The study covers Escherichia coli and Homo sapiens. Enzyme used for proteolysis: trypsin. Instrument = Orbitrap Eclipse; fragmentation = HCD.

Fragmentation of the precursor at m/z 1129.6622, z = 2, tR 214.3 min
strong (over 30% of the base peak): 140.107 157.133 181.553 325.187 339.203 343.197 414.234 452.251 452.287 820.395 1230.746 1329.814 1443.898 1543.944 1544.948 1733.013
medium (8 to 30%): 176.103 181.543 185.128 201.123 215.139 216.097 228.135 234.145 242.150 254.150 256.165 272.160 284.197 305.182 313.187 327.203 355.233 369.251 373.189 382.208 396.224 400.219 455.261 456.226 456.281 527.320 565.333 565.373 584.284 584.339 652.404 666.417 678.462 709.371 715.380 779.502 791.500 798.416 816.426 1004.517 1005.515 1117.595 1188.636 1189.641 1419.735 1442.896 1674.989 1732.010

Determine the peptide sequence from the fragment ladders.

In neutral form, the 2+ precursor at m/z 1129.6622 has a mass of 2257.310 Da.

With water plus a proton (19.018) as the starting point, the y ladder from the C-terminus reads:
y2 234.145: +215.127 = maybe K + S; order not shown
y3 305.182: +71.037 = A
y4 452.251: +147.069 = F
y5 565.333: +113.082 = L/I
y7 791.500: +226.167 = perhaps L/I + L/I
y(n) 1230.746: +439.246 = unidentified residues
y(n) 1329.814: +99.068 = V
y(n) 1442.896: +113.082 = L/I
y(n) 1543.944: +101.048 = T
y(n) 1674.989: +131.045 = M
y(n) 1732.010: +57.021 = G
Last y ion to MH+: 526.31 = unidentified residues

b ladder from the N-terminus, baseline proton = 1.007:
b2 185.128: +184.121 = maybe A + L/I; order not shown
b3 272.160: +87.032 = S
b4 343.197: +71.037 = A
b(n) 527.320: +184.123 = maybe A + L/I; order not shown
b(n) 584.339: +57.019 = G
b(n) 715.380: +131.041 = M
b(n) 816.426: +101.046 = T

From these steps alone: <gap 184.121>SA<gap 184.123>GMTLV<gap 439.246><gap 226.167>LFA<gap 215.127>. L is written for L/I.

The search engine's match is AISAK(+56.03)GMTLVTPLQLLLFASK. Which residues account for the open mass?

184.121: AI, 184.121 by calculation
184.123: K(+56.03), 184.121 by calculation
439.246: TPLQ, 439.243 by calculation
226.167: LL, 226.168 by calculation
215.127: SK, 215.127 by calculation
The whole peptide comes to 2257.312 Da, against 2257.310 measured.

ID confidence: 0.90
Matched peaks: 157.133 -> a2, 185.128 -> b2, 234.145 -> y2, 254.150 -> b3-H2O, 272.160 -> b3, 305.182 -> y3, 313.187 -> int AK(+56.03)G, 325.187 -> b4-H2O, 339.203 -> int PLQ, 343.197 -> b4, 355.233 -> int LQL, 373.189 -> int K(+56.03)GM, 400.219 -> int SAK(+56.03)G, 452.251 -> y4, 452.287 -> int PLQL, 456.281 -> int ISAK(+56.03), 527.320 -> b5, 565.333 -> y5, 565.373 -> int PLQLL, 584.339 -> b6, 715.380 -> b7, 791.500 -> y7, 798.416 -> b8-H2O, 816.426 -> b8, 1230.746 -> y11, 1329.814 -> y12, 1442.896 -> y13, 1443.898 -> y13 iso1, 1543.944 -> y14, 1544.948 -> y14 iso1, 1674.989 -> y15, 1732.010 -> y16, 1733.013 -> y16 iso1